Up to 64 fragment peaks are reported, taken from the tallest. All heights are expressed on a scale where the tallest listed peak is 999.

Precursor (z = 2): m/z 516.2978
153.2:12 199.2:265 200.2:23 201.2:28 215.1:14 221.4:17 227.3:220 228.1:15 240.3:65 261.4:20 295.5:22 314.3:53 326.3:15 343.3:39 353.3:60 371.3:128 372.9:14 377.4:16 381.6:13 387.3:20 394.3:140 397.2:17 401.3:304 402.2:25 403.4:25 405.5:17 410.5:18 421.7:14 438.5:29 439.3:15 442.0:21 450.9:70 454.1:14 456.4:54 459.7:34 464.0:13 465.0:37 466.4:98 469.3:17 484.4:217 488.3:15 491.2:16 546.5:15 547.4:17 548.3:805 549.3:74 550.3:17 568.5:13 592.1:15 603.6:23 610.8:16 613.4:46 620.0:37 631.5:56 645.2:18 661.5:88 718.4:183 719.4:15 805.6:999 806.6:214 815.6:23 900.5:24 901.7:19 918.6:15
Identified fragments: 401.3 -> y(3) | 548.3 -> y(4) | 661.5 -> y(5) | 718.4 -> y(6) | 805.6 -> y(7) | 459.7 -> y(8)²⁺ | 227.3 -> b(2) | 314.3 -> b(3) | 371.3 -> b(4) | 484.4 -> b(5) | 631.5 -> b(6) | 394.3 -> y(7)-H2O²⁺ | 900.5 -> y(8)-H2O | 353.3 -> b(4)-H2O | 466.4 -> b(5)-H2O | 613.4 -> b(6)-H2O | 199.2 -> a(2) | 343.3 -> a(4) | 456.4 -> a(5) | 603.6 -> a(6) | 402.2 -> y(3) 13C | 549.3 -> y(4) 13C | 719.4 -> y(6) 13C | 806.6 -> y(7) 13C
Putative peptide: ILSGIFPER
ID confidence: 99%
Other candidates: none
Molecular formula: C48H78N12O13; Mass error: -0.1 ppm; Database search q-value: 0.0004; Neutral mass: 1030.581 Da; Order not fixed by the main ion series: P7-R9

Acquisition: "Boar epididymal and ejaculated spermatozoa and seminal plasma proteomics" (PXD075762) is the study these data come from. The sample under study is from Sus scrofa domesticus. SDS protein extraction, SDS-PAGE (4-20%) cut into 20 bands, in-gel digestion, C18 zip-tip cleanup; nanoLC (PepMap C18 50 cm, 90 min gradient) on LTQ Orbitrap Velos, positive DDA top-20 CID. The sample: strain: Pietrain; material: epididymal spermatozoa; health: mature fertile; fraction: gel band 17; extract: SDS extraction, SDS-PAGE in-gel tryptic digest. For digestion, trypsin was used. The instrument was LTQ Orbitrap Velos, and the fragmentation method was CID. Fragments were measured at unit resolution, so match them within 0.5 m/z.